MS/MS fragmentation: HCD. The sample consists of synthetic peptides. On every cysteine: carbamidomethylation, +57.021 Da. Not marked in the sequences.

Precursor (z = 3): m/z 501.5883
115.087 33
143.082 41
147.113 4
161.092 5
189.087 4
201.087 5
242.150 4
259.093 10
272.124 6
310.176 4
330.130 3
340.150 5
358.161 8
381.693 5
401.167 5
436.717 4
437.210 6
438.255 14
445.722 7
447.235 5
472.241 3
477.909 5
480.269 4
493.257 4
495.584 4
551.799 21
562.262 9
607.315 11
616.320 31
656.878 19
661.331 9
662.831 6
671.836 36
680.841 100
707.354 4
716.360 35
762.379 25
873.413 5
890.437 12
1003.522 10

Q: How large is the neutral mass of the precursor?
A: The calculation (m/z − 1.00728) × 3 returns 1501.743 Da.

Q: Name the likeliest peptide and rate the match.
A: AAEEVLQTVDHYK
Estimated probability: 99%

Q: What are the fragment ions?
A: 115.087: a2 | 143.082: b2 | 147.113: y1 | 201.087: int(AE) | 242.150: int(LQ) | 259.093: int(EE) | 272.124: b3 | 310.176: y2 | 330.130: int(AEE) | 340.150: int(EEV-18) | 358.161: int(EEV) | 381.693: y6^2 | 401.167: b4 | 436.717: y7-18^2 | 437.210: y7-17^2 | 445.722: y7^2 | 447.235: y3 | 477.909: y12^3 | 493.257: y8-18^2 | 495.584: p-18^3 | 551.799: y9^2 | 562.262: y4 | 607.315: y10-18^2 | 616.320: y10^2 | 661.331: y5 | 671.836: y11-18^2 | 680.841: y11^2 | 707.354: y12-18^2 | 716.360: y12^2 | 762.379: y6 | 873.413: y7-17 | 890.437: y7 | 1003.522: y8